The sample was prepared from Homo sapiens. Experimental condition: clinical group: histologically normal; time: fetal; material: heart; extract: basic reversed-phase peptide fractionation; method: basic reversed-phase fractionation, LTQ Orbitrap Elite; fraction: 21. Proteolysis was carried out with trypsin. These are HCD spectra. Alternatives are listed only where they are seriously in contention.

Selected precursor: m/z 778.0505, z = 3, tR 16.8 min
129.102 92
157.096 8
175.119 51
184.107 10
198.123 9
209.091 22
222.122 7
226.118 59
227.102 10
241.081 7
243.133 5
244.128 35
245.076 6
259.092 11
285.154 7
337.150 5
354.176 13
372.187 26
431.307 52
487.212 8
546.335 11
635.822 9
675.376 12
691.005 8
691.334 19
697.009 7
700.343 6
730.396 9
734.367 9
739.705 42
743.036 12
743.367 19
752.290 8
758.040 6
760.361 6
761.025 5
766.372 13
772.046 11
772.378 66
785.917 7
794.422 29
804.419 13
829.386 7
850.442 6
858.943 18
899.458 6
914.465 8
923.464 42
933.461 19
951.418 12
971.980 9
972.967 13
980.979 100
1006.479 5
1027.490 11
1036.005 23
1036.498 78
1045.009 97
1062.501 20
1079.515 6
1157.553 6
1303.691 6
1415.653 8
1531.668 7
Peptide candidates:
1) DKQDEEQRLKEEEEDKKR (confident)
Modifications: none; Precursor error: -0.2 ppm; Share of listed intensity explained: 75%; Measured neutral mass: 2331.130 Da; Order not shown by the fragments: L9-K10
Peak annotations:
ion	m/z
y1	175.119
b2-H2O	226.118
b2-NH3	227.102
EE-H2O internal	241.081
b2	244.128
DE internal	245.076
EE internal	259.092
b3-H2O	354.176
b3	372.187
y3	431.307
b4	487.212
y4	546.335
b10^2	635.822
y5	675.376
b11-H2O^2	691.334
y16^3	697.009
b11^2	700.343
y11^2	730.396
y17^3	739.705
prec-H2O^3	772.046
prec-NH3^3	772.378
y12-NH3^2	785.917
y12^2	794.422
y6	804.419
b13^2	829.386
y13^2	858.943
y14-H2O^2	914.465
y14^2	923.464
y7	933.461
b15^2	951.418
y15-H2O^2	971.980
y15^2	980.979
y16-H2O^2	1036.005
y16-NH3^2	1036.498
y16^2	1045.009
y8	1062.501
b17^2	1079.515
y10	1303.691